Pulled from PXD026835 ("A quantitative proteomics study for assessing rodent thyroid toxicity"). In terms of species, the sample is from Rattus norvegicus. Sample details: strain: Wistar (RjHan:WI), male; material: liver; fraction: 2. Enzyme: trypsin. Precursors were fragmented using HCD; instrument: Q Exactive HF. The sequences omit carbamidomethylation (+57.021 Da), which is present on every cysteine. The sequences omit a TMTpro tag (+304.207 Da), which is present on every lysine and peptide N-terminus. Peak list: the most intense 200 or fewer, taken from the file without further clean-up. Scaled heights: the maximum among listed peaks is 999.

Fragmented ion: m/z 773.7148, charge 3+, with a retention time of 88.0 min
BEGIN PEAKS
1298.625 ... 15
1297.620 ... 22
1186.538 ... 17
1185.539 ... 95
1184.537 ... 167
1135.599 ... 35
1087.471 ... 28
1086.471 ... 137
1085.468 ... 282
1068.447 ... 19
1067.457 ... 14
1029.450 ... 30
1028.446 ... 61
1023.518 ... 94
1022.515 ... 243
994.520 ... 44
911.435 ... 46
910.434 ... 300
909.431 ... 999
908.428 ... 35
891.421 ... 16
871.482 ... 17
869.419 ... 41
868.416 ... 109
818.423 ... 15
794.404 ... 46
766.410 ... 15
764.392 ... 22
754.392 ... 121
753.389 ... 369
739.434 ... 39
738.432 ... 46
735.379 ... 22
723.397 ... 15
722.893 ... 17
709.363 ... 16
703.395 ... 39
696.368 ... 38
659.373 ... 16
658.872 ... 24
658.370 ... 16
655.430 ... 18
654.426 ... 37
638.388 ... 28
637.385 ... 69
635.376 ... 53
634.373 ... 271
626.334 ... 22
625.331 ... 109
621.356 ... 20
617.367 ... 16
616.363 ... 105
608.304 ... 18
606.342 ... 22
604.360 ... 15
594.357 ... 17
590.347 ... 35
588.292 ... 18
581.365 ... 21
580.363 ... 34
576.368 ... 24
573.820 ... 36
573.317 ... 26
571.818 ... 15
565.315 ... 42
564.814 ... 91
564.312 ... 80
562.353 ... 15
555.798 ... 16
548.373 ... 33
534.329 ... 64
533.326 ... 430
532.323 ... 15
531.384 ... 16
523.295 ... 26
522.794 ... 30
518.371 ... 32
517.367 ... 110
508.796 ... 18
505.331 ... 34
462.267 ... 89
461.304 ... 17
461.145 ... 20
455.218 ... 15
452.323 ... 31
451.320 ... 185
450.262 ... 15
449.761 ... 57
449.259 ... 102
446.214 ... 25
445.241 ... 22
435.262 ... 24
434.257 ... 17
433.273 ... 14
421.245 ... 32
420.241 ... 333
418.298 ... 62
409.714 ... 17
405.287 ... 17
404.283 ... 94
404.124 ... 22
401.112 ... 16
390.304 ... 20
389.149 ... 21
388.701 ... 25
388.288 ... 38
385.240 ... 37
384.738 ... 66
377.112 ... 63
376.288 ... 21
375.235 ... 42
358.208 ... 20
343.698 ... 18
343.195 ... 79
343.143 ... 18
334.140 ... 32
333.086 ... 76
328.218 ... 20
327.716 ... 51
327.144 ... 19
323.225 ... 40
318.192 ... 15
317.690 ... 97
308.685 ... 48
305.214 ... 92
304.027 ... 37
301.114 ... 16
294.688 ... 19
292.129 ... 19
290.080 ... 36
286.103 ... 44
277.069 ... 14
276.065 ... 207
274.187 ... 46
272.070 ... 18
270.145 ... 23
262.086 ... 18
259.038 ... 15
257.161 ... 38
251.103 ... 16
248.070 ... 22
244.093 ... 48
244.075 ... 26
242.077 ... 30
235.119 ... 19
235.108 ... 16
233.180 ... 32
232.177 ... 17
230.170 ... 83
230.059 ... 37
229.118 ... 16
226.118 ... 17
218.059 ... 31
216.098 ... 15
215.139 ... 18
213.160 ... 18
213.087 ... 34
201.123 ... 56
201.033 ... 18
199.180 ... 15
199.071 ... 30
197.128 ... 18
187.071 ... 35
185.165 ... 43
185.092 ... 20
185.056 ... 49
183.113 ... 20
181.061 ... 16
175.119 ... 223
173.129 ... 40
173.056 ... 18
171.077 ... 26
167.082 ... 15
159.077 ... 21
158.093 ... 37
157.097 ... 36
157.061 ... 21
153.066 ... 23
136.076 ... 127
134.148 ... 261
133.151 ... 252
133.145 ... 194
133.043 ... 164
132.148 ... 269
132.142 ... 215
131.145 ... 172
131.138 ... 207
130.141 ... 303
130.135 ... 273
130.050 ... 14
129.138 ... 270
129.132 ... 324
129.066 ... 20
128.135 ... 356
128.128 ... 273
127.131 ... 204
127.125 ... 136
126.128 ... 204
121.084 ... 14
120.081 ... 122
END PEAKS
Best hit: DITCDLIVGCDGAYSTVR
Match confidence: very high
Modifications: only the fixed ones
Calculated mass: 2318.1207 Da
Error: +0.8 ppm
Bond coverage: 17 of 17
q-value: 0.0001
Observed mass: 2318.123 Da
Order not shown by the fragments: none
Ions assigned:
126.128 → reporter
127.125 → reporter
127.131 → reporter
128.128 → reporter
128.135 → reporter
129.066 → int(GA)
129.132 → reporter
129.138 → reporter
130.135 → reporter
130.141 → reporter
131.138 → reporter
131.145 → reporter
132.142 → reporter
132.148 → reporter
133.043 → immonium C(cam)
133.145 → reporter
133.151 → reporter
134.148 → reporter
136.076 → immonium Y
157.097 → int(VG)
158.093 → y1-17
173.056 → int(DG)
173.129 → int(TV-28)
175.119 → y1
183.113 → int(TV-18)
185.165 → int(IV-28)
197.128 → int(IT-18)
201.123 → int(TV)
213.160 → int(IV)
215.139 → int(IT)
218.059 → int(GC)
229.118 → int(DL)
235.108 → int(AY)
244.075 → int(TC-18)
244.093 → int(DGA)
248.070 → int(CD-28)
251.103 → int(YS)
257.161 → y2-17
262.086 → int(TC)
274.187 → y2
276.065 → int(CD)
277.069 → int(CD) iso1
292.129 → int(GAY)
305.214 → intact tag
333.086 → int(GCD)
358.208 → y3-17
375.235 → y3
377.112 → int(TCD)
389.149 → int(CDL)
404.124 → int(CDGA)
420.241 → b1
421.245 → b1 iso1
445.241 → y4-17
462.267 → y4
505.331 → a2
533.326 → b2
534.329 → b2 iso1
608.304 → y5-17
616.363 → b3-18
617.367 → b3-18 iso1
625.331 → y5
626.334 → y5 iso1
634.373 → b3
635.376 → b3 iso1
696.368 → y6
735.379 → y7-18
753.389 → y7
754.392 → y7 iso1
766.410 → a4
794.404 → b4
868.416 → y8
869.419 → y8 iso1
891.421 → b5-18
909.431 → b5
910.434 → b5 iso1
911.435 → b5 iso2
994.520 → a6
1022.515 → b6
1023.518 → b6 iso1
1028.446 → y9
1029.450 → y9 iso1
1067.457 → y10-18
1068.447 → y10-17
1085.468 → y10
1086.471 → y10 iso1
1087.471 → y10 iso2
1135.599 → b7
1184.537 → y11
1185.539 → y11 iso1
1186.538 → y11 iso2
1297.620 → y12
1298.625 → y12 iso1